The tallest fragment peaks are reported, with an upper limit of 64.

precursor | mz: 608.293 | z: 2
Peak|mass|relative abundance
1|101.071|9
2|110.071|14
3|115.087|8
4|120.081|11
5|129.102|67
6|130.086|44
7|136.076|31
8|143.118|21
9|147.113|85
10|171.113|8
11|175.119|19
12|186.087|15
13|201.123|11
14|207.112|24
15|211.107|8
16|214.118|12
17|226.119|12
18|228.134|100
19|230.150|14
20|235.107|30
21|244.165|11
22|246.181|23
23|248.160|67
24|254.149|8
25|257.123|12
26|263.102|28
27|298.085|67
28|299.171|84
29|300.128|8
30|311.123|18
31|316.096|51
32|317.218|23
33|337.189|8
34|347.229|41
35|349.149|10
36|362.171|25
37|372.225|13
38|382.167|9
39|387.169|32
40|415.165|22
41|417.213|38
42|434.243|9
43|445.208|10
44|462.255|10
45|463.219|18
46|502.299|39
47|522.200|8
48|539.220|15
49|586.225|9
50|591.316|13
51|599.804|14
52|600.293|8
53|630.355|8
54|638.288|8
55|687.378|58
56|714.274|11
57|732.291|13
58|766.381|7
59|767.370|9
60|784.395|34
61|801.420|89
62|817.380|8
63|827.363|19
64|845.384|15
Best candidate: C(+39.99)TAVNGQGQAVK
ID confidence: favoured
Measured neutral mass: 1214.571 Da
Peak annotations:
101.071,imm. Q
129.102,y1-H2O
130.086,y1-NH3
147.113,y1
246.181,y2
257.123,internal GQA
298.085,b3-H2O
299.171,internal QAV
300.128,internal NGQ
316.096,b3
317.218,y3
387.169,a4
415.165,b4
502.299,y5
586.225,b6
630.355,y6
687.378,y7
784.395,y8-NH3
801.420,y8

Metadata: Source species: Mus musculus. Conditions of this sample: genotype: wild type; material: forebrain; extract: integral membrane fraction (carbonate-extracted); time: adult. Proteins were digested with trypsin.